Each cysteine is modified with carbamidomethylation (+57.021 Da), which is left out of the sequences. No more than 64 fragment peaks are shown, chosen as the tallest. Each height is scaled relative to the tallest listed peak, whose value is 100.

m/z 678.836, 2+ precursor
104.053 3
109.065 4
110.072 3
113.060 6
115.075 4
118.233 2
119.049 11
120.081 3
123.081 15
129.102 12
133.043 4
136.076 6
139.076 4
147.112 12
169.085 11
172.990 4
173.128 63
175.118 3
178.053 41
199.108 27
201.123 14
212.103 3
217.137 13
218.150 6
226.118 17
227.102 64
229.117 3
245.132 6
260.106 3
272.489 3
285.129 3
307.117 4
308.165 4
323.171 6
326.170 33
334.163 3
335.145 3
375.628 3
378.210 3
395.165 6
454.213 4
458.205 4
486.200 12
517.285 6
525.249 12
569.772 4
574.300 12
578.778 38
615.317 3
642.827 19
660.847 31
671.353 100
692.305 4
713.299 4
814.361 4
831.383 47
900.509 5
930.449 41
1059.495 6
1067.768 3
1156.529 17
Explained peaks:
104.053: imm(M)
129.102: y1-H2O
133.043: imm(C(cam))
147.112: y1
173.128: a2
199.108: internal-PQ[+0.9840]-CO
201.123: b2
218.150: y2
226.118: internal-GPA
227.102: internal-PQ[+0.9840]
229.117: internal-Q[+0.9840]V
260.106: internal-VC
323.171: internal-PGPA
326.170: internal-PQ[+0.9840]V
454.213: internal-PGPAM
486.200: internal-PQ[+0.9840]VC
517.285: y5
525.249: internal-PGPAMA
574.300: y6
578.778: y11^2
671.353: y7
814.361: y8-NH3
831.383: y8
930.449: y9
1059.495: y10
Top hit: SLPQ[+0.9840]VCPGPAMAK
Match probability: 99%
Matched intensity: 67%
Bond coverage: 9 of 12
Protein match: IQ domain-containing protein N (IQCN, Q9H0B3)
Location: 440-452
Taxon: Homo sapiens
Order taken from the database: S1-L2, P9-M11

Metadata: Organism of origin: Homo sapiens. The sample: material: ejaculated spermatozoa. Digestion was done with trypsin. Fragment ions were generated by HCD.